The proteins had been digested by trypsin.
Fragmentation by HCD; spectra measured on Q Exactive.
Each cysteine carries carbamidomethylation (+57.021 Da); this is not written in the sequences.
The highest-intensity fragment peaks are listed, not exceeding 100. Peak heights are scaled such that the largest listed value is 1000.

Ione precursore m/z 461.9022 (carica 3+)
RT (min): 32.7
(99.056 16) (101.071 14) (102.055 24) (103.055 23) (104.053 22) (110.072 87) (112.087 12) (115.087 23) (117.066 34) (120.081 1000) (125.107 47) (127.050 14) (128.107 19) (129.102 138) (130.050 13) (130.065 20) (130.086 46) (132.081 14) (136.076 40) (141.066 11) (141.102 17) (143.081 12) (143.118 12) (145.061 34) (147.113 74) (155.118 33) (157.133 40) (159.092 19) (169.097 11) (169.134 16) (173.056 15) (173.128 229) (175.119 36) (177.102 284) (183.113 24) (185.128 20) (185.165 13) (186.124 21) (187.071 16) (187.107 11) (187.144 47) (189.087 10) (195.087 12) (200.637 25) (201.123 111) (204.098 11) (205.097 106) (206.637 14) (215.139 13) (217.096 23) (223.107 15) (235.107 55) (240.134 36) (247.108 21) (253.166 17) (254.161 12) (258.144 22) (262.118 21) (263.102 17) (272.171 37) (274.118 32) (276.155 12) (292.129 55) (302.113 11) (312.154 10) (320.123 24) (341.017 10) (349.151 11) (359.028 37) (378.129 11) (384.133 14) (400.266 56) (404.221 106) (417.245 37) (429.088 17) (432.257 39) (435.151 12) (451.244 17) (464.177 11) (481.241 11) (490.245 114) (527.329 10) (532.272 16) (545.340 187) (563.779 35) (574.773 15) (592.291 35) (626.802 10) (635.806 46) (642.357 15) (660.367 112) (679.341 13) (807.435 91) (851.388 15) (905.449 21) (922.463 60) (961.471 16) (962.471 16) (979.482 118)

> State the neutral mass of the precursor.
Mass (neutral) 1382.685 Da, computed as (m/z − 1.00728) × 3.

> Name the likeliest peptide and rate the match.
LSGFGN[+0.9840]FDLREK (prob. 0.99)

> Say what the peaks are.
immonium F (120.081); int GF-CO (177.102); a2 (173.128); y4 (545.340); y1-H2O (129.102); y8 (979.482); y8++ (490.245); y5 (660.367); b2 (201.123); y6++ (404.221); int GF (205.097); y6 (807.435); y1 (147.113); y7 (922.463); int N[+0.9840]F-CO (235.107); int SGF (292.129); y11++ (635.806); y1-NH3 (130.086); y3 (432.257); b3-H2O (240.134); y9++ (563.779); y10++ (592.291); int SG (145.061); int SG-CO (117.066); int SGF-H2O (274.118); b2-H2O (183.113); immonium E (102.055); int FGN[+0.9840] (320.123); b3 (258.144); int GFG (262.118); int N[+0.9840]F (263.102); y8-H2O isotope (962.471); y8-H2O (961.471); y5-H2O (642.357); int GN[+0.9840] (173.056); int SG-H2O (127.050); immonium R-NH3 (112.087); int GN[+0.9840]FD (435.151); y2 (276.155); int SGFG (349.151); y8-H2O++ (481.241); int N[+0.9840]FD (378.129); y11-H2O++ (626.802); y4-H2O (527.329)